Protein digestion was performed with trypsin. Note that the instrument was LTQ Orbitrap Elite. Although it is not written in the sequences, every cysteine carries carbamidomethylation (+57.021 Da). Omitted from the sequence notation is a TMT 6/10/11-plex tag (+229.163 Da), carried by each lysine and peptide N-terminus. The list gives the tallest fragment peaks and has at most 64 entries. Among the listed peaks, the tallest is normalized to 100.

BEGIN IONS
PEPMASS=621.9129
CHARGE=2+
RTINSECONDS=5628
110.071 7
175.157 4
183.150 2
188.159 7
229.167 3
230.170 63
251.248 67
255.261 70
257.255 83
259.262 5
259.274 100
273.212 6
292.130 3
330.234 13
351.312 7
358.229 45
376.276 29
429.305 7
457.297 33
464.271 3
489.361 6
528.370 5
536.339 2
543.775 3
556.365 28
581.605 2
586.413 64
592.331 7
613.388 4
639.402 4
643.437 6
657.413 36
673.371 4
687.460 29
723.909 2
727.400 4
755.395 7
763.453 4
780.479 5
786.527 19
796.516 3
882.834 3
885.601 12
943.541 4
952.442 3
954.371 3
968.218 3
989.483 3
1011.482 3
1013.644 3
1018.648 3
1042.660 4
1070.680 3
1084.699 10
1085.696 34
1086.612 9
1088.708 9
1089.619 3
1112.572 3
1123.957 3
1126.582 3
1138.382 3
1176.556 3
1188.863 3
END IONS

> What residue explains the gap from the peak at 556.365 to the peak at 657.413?
Here the gap is 101.048, a match for threonine (T) with its residue mass of 101.048.

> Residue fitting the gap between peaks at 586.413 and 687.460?
Gap 101.047: threonine (T), residue mass 101.048.

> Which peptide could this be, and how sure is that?
QVVTPLK
Reliability: 98%
Competing matches: n/a

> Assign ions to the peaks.
230.17 [cleaved tag], 330.23 [a1], 358.23 [b1], 376.28 [y1], 429.31 [a2], 457.30 [b2], 489.36 [y2], 528.37 [a3], 556.37 [b3], 586.41 [y3], 639.40 [b4-18], 657.41 [b4], 687.46 [y4], 786.53 [y5], 885.60 [y6]

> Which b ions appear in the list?
b1, b2, b3 and b4.